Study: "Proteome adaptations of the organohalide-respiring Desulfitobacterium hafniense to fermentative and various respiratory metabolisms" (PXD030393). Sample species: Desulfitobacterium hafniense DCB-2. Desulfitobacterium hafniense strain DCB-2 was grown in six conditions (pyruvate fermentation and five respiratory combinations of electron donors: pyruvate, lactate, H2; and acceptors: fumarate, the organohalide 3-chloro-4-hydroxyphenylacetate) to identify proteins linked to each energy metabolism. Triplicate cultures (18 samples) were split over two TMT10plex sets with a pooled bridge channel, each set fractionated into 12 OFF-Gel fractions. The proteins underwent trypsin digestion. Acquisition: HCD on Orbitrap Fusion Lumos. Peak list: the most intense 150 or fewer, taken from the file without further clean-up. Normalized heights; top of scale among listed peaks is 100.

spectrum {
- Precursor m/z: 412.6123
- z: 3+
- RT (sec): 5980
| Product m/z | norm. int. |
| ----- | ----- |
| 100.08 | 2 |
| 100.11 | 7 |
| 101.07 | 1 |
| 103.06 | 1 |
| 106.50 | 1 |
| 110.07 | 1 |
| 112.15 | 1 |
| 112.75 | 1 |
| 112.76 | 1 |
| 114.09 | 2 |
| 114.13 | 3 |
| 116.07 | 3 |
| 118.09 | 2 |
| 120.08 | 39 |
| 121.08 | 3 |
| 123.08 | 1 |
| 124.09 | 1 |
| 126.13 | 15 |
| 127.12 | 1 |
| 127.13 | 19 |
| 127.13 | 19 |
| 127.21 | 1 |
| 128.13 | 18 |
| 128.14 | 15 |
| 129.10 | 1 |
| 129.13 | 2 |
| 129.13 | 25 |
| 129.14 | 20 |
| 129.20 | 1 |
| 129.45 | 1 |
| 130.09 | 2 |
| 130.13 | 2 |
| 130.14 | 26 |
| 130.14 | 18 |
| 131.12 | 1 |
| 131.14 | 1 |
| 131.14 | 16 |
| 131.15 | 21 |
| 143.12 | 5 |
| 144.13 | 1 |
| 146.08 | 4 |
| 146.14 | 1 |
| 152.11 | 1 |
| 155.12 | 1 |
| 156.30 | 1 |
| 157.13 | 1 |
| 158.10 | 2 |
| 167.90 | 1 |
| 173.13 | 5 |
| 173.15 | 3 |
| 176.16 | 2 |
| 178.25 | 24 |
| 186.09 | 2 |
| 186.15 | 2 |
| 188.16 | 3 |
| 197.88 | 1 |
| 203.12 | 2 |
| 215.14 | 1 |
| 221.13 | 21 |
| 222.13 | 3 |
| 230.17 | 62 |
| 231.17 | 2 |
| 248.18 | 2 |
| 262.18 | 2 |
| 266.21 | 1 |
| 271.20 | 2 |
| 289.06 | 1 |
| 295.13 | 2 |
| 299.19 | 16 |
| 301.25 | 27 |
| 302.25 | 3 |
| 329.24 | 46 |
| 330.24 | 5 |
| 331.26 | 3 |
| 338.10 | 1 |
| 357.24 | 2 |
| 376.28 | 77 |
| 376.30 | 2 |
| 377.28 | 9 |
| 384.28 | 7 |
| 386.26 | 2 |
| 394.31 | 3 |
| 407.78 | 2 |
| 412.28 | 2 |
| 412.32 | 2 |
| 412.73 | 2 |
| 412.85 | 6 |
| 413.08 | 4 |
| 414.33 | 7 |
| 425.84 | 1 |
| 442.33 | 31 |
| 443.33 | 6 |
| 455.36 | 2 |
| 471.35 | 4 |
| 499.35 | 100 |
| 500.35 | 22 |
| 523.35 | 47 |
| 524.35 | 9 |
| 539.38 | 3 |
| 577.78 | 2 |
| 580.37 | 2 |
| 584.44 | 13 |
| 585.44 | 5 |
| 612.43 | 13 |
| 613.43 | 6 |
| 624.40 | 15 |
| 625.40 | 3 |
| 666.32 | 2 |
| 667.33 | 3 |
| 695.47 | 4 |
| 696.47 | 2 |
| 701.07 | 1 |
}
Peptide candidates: {"[TMT6plex]-VIGITFK[TMT6plex]": "98%"}
Modifications: a TMT 6/10/11-plex tag on the N-terminus and a TMT 6/10/11-plex tag on K7 | Formula: C54[13C]8H104N10[15N]2O13 | Calculated mass: 1234.8055 Da | Error: +7.7 ppm | Intensity explained: 80% | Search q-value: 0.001 | Species: Desulfitobacterium hafniense
Peak labels: 120.08 F immonium | 121.08 F immonium+i | 126.13 tag reporter | 127.12 tag reporter | 127.13 tag reporter | 127.13 tag reporter | 128.13 tag reporter | 128.14 tag reporter | 129.13 tag reporter | 129.13 tag reporter | 129.14 tag reporter | 130.13 tag reporter | 130.14 tag reporter | 130.14 tag reporter | 131.14 tag reporter | 131.14 tag reporter | 131.15 tag reporter | 215.14 int IT | 230.17 whole tag | 231.17 whole tag+i | 262.18 y2(2+) | 301.25 a1 | 302.25 a1+i | 329.24 b1 | 330.24 b1+i | 376.28 y1 | 377.28 y1+i | 414.33 a2 | 442.33 b2 | 443.33 b2+i | 471.35 a3 | 499.35 b3 | 500.35 b3+i | 523.35 y2 | 524.35 y2+i | 584.44 a4 | 585.44 a4+i | 612.43 b4 | 613.43 b4+i | 624.40 y3 | 625.40 y3+i | 695.47 b5-18 | 696.47 b5-18+i